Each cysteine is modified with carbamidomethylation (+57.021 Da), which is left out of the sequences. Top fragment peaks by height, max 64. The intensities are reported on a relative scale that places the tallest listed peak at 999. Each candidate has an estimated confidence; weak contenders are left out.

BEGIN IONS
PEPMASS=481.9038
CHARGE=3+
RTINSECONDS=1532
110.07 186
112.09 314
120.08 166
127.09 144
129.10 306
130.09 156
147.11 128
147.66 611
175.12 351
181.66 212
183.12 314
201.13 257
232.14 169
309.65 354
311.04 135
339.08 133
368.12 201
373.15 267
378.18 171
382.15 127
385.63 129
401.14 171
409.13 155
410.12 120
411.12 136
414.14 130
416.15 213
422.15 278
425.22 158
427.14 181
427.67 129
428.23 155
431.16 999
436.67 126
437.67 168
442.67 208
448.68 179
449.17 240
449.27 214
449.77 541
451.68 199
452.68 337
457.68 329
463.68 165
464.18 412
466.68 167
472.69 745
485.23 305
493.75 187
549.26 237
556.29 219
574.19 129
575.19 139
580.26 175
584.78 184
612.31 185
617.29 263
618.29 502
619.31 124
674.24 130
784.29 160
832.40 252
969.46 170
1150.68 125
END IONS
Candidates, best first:
- ARAEQFEHQAEK [very strong]
Chemical formula: C61H94N20O21 | Calculated mass: 1442.6902 Da | Mass error: -0.5 ppm | Cleavages seen: 7 of 11 | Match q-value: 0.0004 | From protein: Conserved alanine and arginine rich protein (Rv2731, I6XF60) | Position in protein: 404-415
Peak assignments:
ion	m/z
Imm-R-NH3	112.09
y1-H2O	129.10
b8++	485.23
b7	832.40
b9++	549.26
b5	556.29
Imm-H	110.07
y5	612.31
b10++	584.78
b8	969.46
Imm-F	120.08
y1-NH3	130.09
b4	428.23
y1	147.11

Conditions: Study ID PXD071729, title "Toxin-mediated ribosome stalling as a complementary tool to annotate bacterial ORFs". organism=Mycobacterium tuberculosis H37Rv. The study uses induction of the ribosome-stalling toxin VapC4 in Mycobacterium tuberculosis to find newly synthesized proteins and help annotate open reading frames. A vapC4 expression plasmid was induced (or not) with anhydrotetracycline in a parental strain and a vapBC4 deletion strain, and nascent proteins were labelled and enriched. The protease used was trypsin. Measurements were performed with Orbitrap Eclipse as the instrument.